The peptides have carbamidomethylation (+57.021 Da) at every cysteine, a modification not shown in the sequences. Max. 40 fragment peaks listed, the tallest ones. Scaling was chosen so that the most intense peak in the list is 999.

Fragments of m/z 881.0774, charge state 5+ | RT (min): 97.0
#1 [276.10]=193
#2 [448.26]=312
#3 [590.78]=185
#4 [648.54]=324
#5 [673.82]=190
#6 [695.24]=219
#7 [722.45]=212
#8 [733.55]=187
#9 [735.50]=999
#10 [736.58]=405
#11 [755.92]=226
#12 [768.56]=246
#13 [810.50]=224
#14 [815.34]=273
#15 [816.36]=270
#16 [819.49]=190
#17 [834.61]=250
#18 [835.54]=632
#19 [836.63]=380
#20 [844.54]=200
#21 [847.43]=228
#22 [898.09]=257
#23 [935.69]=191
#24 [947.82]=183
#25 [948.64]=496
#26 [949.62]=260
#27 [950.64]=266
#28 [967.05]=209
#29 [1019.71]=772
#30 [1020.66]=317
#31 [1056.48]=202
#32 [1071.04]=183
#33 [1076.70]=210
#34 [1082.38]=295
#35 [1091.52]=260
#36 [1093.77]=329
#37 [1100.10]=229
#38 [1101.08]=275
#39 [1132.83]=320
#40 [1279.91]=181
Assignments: no ion series assigned
Rank 1: not identified
Measured neutral mass: 4400.351 Da

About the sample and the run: Sample organism: Ovis aries. Recorded for this sample: strain: Ile-de-France; material: granulosa cells from preovulatory follicles; fraction: gel band 4. The protein sample was treated with trypsin for digestion. Spectra were acquired on LTQ Orbitrap Velos. Fragment masses are of low resolution, good to about 0.5 m/z.